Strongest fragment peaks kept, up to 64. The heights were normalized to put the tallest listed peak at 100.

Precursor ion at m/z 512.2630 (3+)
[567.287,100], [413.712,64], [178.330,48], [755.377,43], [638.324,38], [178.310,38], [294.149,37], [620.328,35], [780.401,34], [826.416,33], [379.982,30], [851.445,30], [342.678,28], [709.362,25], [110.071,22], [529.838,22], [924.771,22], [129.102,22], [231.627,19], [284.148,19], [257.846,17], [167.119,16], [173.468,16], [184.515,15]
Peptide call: SAHPPPPAAAAPAHDK [0.90]
Modified residues: none
Chemical formula: C68H103N21O20
Theoretical neutral mass: 1533.7688 Da
Precursor error: -1.1 ppm
Explained intensity: 69%
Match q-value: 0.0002
Protein: BY PROTMAP: gi|472586274|gb|EMS23802.1| heat shock transcription factor [Rhodosporidium toruloides NP11] gi|647397640|emb|CDR40844.1| RHTO0S05e07866g1_1 [Rhodosporidium toruloides] (FGENESH: predicted gene_12.184, A0A0K3CMF8)
Protein's organism: Rhodotorula toruloides
Precursor neutral mass: 1533.767 Da
Annotation:
immonium H 110.071
y1-H2O 129.102
y5++ 284.148
b6++ 294.149
b7++ 342.678
b9++ 413.712
y5 567.287
y13++ 620.328
y6 638.324
y7 709.362
b8 755.377
y8 780.401
b9 826.416
y9 851.445

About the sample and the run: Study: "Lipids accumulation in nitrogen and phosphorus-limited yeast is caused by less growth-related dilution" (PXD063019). Organisms in this study: Yarrowia lipolytica and Rhodotorula toruloides. Recorded for this sample: strain: IFO0880; material: cells; method: label-free data-dependent acquisition, Orbitrap Fusion Lumos. Peptides were generated by digestion with trypsin. Precursors were fragmented using HCD.